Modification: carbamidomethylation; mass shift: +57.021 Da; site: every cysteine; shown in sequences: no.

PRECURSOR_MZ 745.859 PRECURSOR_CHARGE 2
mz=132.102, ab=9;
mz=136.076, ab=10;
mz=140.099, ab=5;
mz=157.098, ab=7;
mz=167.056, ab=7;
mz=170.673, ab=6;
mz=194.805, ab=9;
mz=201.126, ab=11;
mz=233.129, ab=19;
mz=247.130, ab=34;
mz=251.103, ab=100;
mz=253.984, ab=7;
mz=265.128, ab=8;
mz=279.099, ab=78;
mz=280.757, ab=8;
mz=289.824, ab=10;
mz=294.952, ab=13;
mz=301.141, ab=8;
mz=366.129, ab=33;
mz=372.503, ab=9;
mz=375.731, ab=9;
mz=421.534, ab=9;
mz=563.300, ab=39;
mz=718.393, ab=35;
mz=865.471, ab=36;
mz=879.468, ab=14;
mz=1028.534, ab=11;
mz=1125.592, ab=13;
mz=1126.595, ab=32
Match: DYSPYFKTIEDL (prob. 99%)
Mods: none
Formula: C70H99N13O23
Theoretical neutral mass: 1489.6977 Da
Bond coverage: 7 of 11
Precursor neutral mass: 1489.703 Da
Annotation: 251.103: a2; 279.099: b2; 563.300: y9²⁺; 865.471: y7; 718.393: y6; 247.130: y2; 366.129: b3; 1125.592: y9; 1028.534: y8; 136.076: imm Y; 132.102: y1

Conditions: Sample species: Homo sapiens. Fragmentation = HCD.